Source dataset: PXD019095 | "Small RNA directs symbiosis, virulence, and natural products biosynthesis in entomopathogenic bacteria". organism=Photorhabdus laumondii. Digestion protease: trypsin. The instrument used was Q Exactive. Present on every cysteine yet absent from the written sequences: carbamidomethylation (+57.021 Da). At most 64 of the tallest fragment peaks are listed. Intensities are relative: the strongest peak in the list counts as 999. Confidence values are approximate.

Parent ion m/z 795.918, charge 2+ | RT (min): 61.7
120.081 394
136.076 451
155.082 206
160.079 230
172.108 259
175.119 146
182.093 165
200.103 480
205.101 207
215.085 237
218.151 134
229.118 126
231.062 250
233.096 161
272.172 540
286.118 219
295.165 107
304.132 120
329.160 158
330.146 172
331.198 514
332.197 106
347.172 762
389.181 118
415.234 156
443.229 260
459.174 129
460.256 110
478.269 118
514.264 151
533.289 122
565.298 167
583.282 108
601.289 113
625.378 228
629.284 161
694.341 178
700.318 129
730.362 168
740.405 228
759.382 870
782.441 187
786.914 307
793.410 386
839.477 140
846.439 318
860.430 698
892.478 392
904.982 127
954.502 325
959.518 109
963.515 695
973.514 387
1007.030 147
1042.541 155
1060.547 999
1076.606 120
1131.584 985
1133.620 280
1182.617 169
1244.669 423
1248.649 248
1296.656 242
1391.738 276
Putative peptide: QAFLASLTPEMLNR
Est. probability: 99%
Molecular formula: C70H115N19O21S
Calculated monoisotopic mass: 1589.8236 Da
Bond coverage: 9 of 13
Species: Photorhabdus laumondii
Precursor neutral mass: 1589.821 Da
Annotation: y9 = 1060.547; y10 = 1131.584; y6 = 759.382; b3 = 347.172; y7 = 860.430; b2 = 200.103; y11 = 1244.669; immonium F = 120.081; y8 = 973.514; precursor-H2O^2+ = 786.914; y12 = 1391.738; b4-NH3 = 443.229; a2 = 172.108; b3-NH3 = 330.146; b2-H2O = 182.093; b3-H2O = 329.160; y9-H2O = 1042.541; b5-NH3 = 514.264; y1 = 175.119; y4 = 533.289; b4 = 460.256; internal AFL = 332.197